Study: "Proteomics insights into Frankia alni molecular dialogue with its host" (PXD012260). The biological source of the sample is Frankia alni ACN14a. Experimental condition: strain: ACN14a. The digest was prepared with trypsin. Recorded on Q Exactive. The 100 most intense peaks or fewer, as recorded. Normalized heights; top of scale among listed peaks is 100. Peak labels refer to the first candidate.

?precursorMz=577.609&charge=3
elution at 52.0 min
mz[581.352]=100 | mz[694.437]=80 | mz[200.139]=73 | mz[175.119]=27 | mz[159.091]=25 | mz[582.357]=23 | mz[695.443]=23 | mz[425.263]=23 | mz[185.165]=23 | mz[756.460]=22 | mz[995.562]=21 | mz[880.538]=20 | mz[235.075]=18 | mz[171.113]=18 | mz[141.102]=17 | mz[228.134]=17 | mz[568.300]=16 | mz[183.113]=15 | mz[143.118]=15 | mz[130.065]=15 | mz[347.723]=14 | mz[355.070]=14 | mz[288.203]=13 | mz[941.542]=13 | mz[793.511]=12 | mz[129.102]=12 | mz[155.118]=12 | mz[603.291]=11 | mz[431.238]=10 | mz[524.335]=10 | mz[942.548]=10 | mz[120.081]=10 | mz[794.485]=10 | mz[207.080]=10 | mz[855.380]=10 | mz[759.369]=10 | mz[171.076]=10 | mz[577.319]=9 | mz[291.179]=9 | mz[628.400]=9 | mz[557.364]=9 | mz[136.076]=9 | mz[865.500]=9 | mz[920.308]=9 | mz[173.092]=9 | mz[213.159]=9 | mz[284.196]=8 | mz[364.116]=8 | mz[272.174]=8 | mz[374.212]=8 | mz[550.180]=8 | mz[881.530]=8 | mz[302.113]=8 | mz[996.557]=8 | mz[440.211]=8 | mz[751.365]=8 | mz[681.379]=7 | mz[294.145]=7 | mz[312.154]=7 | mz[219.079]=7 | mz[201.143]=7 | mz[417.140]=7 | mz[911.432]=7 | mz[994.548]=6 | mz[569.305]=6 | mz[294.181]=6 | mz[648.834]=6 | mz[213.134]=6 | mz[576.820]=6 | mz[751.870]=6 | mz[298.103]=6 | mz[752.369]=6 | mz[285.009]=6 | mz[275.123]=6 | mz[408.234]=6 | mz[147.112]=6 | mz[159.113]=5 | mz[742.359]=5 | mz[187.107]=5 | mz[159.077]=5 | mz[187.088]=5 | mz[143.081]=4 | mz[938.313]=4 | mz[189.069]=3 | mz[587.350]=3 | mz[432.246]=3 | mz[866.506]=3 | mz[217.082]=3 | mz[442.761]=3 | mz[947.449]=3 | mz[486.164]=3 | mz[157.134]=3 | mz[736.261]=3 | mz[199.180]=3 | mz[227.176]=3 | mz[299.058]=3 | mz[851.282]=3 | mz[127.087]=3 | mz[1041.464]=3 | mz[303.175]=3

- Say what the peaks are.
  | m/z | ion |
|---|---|
| 581.35 | y5 |
| 694.44 | y6 |
| 175.12 | y1 |
| 159.09 | W immonium |
| 582.36 | y5 M+1 |
| 695.44 | y6 M+1 |
| 425.26 | y3 |
| 185.17 | int. VI-CO |
| 995.56 | y9 |
| 880.54 | y8 |
| 235.08 | b2 |
| 171.11 | int. IG |
| 143.12 | int. IG-CO |
| 347.72 | y6²⁺ |
| 288.20 | y2 |
| 793.51 | y7 |
| 524.34 | y4 |
| 207.08 | a2 |
| 171.08 | b2-CH4SO |
| 291.18 | y5²⁺ |
| 920.31 | b8-H2O |
| 213.16 | int. VI |
| 364.12 | b3 |
| 550.18 | b5 |
| 302.11 | int. DW |
| 996.56 | y9 M+1 |
| 417.14 | b4-H2O |
| 648.83 | y11²⁺ |
| 213.13 | y3²⁺ |
| 408.23 | y3-NH3 |
| 159.11 | int. SV-CO |
| 187.11 | int. SV |
| 938.31 | b8 |
| 217.08 | int. SE |
| 736.26 | b6 |
| 851.28 | b7 |

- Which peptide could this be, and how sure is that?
  M(ox)SEADWDSVIGVHLR (high)
Probable second peptide in the scan: NIMGTSMEALIHHFK (3+), giving y1 147.11, b2 228.13, y2 294.18, y3 431.24, y4 568.30, y5 681.38, y7 865.50, y8 994.55